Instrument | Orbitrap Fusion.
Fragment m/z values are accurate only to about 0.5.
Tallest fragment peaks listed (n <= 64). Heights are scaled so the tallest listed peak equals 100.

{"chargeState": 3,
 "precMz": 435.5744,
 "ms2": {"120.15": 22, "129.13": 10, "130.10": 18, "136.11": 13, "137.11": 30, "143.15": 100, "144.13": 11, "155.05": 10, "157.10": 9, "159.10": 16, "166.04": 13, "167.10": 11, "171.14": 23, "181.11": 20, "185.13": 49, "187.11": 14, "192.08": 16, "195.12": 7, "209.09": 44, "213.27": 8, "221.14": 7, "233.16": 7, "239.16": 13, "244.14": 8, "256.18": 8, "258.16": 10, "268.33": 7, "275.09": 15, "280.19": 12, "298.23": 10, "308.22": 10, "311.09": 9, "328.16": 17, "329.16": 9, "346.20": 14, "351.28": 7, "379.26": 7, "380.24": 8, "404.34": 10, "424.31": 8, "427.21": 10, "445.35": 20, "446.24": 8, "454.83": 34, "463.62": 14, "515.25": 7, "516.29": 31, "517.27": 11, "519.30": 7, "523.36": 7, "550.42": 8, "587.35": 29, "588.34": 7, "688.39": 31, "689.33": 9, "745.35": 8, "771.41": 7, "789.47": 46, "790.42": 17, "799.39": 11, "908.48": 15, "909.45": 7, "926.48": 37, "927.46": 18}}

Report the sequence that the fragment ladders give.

Precursor: m/z 435.5744; charge: 3+; neutral mass: 1303.701 Da.

y series, read from the C-terminus, beginning at water plus a proton (19.018):
y 185.13: +166.11 = an unresolved gap
y 298.23: +113.10 = L/I
y 445.35: +147.12 = F
y 587.35: +142.00 = maybe A + A
y 688.39: +101.04 = T
y 789.47: +101.08 = T
y 926.48: +137.01 = H
Intact peptide (MH+) less the final y ion: 378.23 = an unresolved gap

b ladder from the N-terminus, baseline proton = 1.007:
b2 171.14: +170.13 = tentatively A + V, or G + L/I, order unknown
b4 379.26: +208.12 = tentatively A + H, order unknown

That gives <170.13><208.12>HTT<142.00>FL<166.11>; these steps do not settle the rest. L stands for leucine or isoleucine, which have the same mass.

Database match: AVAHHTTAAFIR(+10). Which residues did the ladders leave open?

- AV: calculated 170.106, observed 170.13
- AH: calculated 208.096, observed 208.12
- AA: calculated 142.074, observed 142.00
- R(+10): calculated 166.109, observed 166.11
Total: 1303.702 Da calculated, 1303.701 Da from the precursor.

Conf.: near certain
Matched peaks: imm(F) (120.15) | a2 (143.15) | b2 (171.14) | y1 (185.13) | y2-H2O (280.19) | y2 (298.23) | b4 (379.26) | y3 (445.35) | y3 M+1 (446.24) | y8-H2O++ (454.83) | y4 or b5 (516.29) | y9-H2O++ (523.36) | y5 (587.35) | y5 M+1 (588.34) | y6 (688.39) | y6 M+1 (689.33) | y7 (789.47) | y7 M+1 (790.42) | y8-H2O (908.48) | y8 (926.48) | y8 M+1 (927.46)